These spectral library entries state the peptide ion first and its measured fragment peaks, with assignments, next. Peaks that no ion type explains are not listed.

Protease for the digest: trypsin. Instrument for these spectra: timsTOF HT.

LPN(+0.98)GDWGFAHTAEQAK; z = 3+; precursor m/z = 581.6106
383.693;10 (y7-H2O(2+))
385.135;42 (int(PN(+0.98)GD))
475.253;15 (y4)
546.285;39 (y5)
571.217;12 (int(PN(+0.98)GDW))
575.608;12 (precursor-H2O(3+))
628.241;17 (int(PN(+0.98)GDWG))
647.336;91 (y6)
709.333;72 (y13(2+))
757.845;22 (y14-H2O(2+))
784.400;79 (y7)
855.437;40 (y8)
1002.503;31 (y9)
1059.523;64 (y10)
1096.488;16 (b10)
1245.605;116 (y11)
1360.632;36 (y12)
1397.603;12 (b13)
1514.662;34 (y14-H2O)
1532.680;300 (y14)
1611.723;170 (y15-H2O)
1629.733;999 (y15)
1742.817;196 (precursor)
Reliability: high, 98%

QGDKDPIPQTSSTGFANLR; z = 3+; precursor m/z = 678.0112
321.147;29 (b6(2+))
417.709;40 (b8-NH3(2+))
426.218;23 (b8(2+))
481.742;30 (b9-NH3(2+))
527.209;69 (b5-NH3)
527.271;72 (y10(2+))
544.245;18 (b5)
620.347;70 (y5)
624.263;33 (b6-NH3)
627.801;32 (b12(2+))
631.305;35 (y12-NH3(2+))
641.292;74 (b6)
672.009;123 (precursor-H2O(3+))
736.368;73 (b7-H2O)
737.348;281 (b7-NH3)
754.373;254 (b7)
778.423;92 (y7)
865.453;121 (y8)
952.491;94 (y9)
962.461;36 (b9-NH3)
1053.539;28 (y10)
1260.634;147 (y12-H2O)
1278.647;999 (y12)
2032.010;132 (precursor)
Reliability: high, 99%

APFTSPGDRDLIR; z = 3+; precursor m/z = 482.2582
336.712;24 (y5(2+))
506.269;19 (y9-NH3(2+))
565.300;275 (y10(2+))
924.490;23 (y8-NH3)
941.518;59 (y8)
1011.517;15 (y9-NH3)
1028.551;133 (y9)
1276.668;999 (y11)
1355.717;99 (y12-H2O)
1373.725;512 (y12)
Reliability: high, 99%

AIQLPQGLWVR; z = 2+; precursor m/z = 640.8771
313.188;259 (b3)
426.273;60 (b4)
460.268;70 (y3)
548.816;38 (y9(2+))
573.351;25 (y4)
630.375;23 (y5)
758.429;61 (y6)
855.484;999 (y7)
968.571;162 (y8)
1096.618;49 (y9)
1097.630;65 (y9 13C)
Reliability: high, 99%

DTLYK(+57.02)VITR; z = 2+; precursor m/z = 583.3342
276.168;28 (y2)
277.154;17 (int(LY))
312.160;38 (b3-H2O)
330.166;35 (b3)
389.250;20 (y3)
488.322;137 (y4)
574.328;71 (precursor-H2O(2+))
656.410;18 (y5-NH3)
673.436;214 (y5)
836.501;279 (y6)
949.585;191 (y7)
1050.633;80 (y8)
1165.663;999 (precursor)
Reliability: fairly high, 90%